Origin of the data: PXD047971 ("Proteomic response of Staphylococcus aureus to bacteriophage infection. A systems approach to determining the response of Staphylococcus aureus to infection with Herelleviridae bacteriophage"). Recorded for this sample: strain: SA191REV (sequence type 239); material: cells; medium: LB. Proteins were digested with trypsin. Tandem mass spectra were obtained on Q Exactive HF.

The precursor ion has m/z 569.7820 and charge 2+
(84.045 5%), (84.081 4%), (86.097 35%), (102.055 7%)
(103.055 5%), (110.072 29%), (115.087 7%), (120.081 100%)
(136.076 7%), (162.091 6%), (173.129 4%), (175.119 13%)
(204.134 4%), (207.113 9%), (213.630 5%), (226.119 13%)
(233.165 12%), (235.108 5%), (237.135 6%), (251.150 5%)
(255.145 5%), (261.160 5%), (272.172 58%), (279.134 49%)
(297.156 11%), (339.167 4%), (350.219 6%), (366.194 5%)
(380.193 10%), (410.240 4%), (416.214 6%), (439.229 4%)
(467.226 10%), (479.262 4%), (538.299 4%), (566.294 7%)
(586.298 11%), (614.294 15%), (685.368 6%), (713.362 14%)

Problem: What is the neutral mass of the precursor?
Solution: 1137.549 Da, where the mass equals 2 times (m/z − 1.00728).

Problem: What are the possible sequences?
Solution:
* FSELHVFPY [95%]

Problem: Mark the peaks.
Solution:
mz,ion
279.134,y2
235.108,b2
614.294,b5
713.362,b6
207.113,a2
586.298,a5
685.368,a6
237.135,int HV
251.150,int LH
350.219,int LHV
380.193,int ELH
467.226,int SELH
479.262,int ELHV
84.045,Imm-E-H2O
86.097,Imm-L/I
102.055,Imm-E
110.072,Imm-H
120.081,Imm-F
136.076,Imm-Y

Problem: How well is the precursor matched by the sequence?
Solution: Compared with the calculated m/z (569.7820), the error amounts to 0.0 ppm.

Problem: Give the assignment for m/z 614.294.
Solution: Peak m/z 614.294 -> b5: the first 5 residues (FSELH), charge 1+.

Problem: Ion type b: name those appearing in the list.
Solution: b2, b5 and b6.